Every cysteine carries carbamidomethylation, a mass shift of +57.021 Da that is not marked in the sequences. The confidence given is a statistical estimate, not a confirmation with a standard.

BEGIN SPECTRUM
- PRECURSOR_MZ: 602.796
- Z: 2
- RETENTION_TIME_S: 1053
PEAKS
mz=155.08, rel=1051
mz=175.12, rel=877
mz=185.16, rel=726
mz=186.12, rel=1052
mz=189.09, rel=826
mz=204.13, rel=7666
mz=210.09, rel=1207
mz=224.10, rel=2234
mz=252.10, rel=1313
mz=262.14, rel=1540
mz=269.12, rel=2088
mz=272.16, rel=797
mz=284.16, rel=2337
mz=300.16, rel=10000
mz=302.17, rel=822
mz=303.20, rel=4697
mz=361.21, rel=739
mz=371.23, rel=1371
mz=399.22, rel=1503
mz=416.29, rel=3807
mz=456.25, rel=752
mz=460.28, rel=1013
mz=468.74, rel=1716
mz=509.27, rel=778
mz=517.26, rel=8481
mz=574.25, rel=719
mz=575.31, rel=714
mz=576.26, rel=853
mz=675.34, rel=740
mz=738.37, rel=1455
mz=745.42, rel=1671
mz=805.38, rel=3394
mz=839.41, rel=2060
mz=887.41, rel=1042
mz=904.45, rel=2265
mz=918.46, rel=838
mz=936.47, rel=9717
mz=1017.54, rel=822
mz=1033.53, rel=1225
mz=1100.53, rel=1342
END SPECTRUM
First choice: NGPPTYDVVDK
Estimated confidence: confident
Elemental formula: C53H81N13O19; Explained intensity: 38%; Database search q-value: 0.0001; Precursor neutral mass: 1203.577 Da; Residues the ladder does not order: N1-G2, Y6-D7, D10-K11
Annotation:
936.47: y8
517.26: y9++
269.12: b3
839.41: y7
468.74: y8++
262.14: y2
738.37: y6
252.10: b3-NH3
1033.53: y9
460.28: y4
918.46: y8-H2O
675.34: int PTYDVV
361.21: y3
574.25: int PPTYD
Further peaks fit a co-eluting peptide: STLVGHDTFTK, charge 2, m/z 603.32; its peaks: b2 189.09, b3 302.17, y7 805.38, y8 904.45, y9 1017.54

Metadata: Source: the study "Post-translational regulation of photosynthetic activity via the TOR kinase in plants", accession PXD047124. Taxon: Nicotiana benthamiana. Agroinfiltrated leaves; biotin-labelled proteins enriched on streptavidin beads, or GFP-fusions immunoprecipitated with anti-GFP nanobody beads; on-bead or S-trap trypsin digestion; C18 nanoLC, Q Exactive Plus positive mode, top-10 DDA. The sample: material: leaf; treatment: biotin labelling; extract: streptavidin enrichment of biotinylated proteins. Proteins were proteolysed with trypsin. The spectra were recorded with HCD fragmentation.